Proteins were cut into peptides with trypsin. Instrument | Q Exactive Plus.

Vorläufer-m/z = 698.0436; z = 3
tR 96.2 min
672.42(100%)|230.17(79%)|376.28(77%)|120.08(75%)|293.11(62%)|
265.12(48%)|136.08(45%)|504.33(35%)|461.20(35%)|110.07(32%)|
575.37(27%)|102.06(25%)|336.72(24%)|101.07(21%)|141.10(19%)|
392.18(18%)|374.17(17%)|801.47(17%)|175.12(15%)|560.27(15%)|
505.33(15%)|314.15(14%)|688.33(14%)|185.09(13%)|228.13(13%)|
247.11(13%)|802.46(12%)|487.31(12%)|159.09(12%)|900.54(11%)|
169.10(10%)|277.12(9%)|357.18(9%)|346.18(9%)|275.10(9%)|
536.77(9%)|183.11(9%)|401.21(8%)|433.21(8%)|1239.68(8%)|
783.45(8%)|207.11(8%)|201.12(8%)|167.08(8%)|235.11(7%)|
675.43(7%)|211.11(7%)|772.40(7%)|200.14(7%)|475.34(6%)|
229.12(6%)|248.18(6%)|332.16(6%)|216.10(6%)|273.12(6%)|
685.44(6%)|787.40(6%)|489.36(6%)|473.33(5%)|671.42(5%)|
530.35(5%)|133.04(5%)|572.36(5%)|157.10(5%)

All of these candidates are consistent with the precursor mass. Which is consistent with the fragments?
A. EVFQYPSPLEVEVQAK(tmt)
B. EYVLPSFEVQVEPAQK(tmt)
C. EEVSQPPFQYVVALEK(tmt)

B

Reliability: 99%
Annotated peaks:
y4: 672.42
intact tag: 230.17
y1: 376.28
Imm-F: 120.08
b2: 293.11
a2: 265.12
Imm-Y: 136.08
y2: 504.33
internal-PSFE: 461.20
y3: 575.37
a1: 102.06
y4++: 336.72
Imm-Q: 101.07
internal-PA-CO: 141.10
b3: 392.18
b3-H2O: 374.17
y5: 801.47
internal-PSFEV: 560.27
internal-PSF-H2O: 314.15
internal-PSFEVQ: 688.33
internal-PS: 185.09
internal-VQ: 228.13
y2-NH3: 487.31
y6: 900.54
internal-PA: 169.10
internal-FE: 277.12
internal-EVQ: 357.18
b2-H2O: 275.10
y9-NH3: 1239.68
y5-H2O: 783.45
internal-SF-CO: 207.11
internal-EV-CO: 201.12
internal-PS-H2O: 167.08
internal-SF: 235.11
internal-EV-H2O: 211.11
internal-VQ-CO: 200.14
internal-EV: 229.12
internal-PSF: 332.16
internal-PS-CO: 157.10